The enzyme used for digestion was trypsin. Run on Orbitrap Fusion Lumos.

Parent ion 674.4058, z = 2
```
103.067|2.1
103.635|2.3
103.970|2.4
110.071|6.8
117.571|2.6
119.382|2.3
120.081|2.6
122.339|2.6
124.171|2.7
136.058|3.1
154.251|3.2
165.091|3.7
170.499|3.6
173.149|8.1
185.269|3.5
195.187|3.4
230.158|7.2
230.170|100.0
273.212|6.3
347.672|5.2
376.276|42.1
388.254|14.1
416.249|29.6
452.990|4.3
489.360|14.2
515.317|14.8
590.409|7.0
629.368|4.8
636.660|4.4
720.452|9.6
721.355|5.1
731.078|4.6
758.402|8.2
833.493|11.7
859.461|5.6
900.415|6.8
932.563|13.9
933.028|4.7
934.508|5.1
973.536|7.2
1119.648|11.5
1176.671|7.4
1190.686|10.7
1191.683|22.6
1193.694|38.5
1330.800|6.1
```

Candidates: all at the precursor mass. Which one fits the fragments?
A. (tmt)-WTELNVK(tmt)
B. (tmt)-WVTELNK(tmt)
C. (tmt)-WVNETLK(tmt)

The answer is C. Counting the matched b and y ions gives 3 for A, 5 for B and 10 for C.

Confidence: 99%
Annotated peaks:
whole tag	230.17
y1	376.28
b1	416.25
b2	515.32
y2	489.36
a1	388.25
y6	932.56
y5	833.49
b4	758.40
y3	590.41
b5	859.46
b3	629.37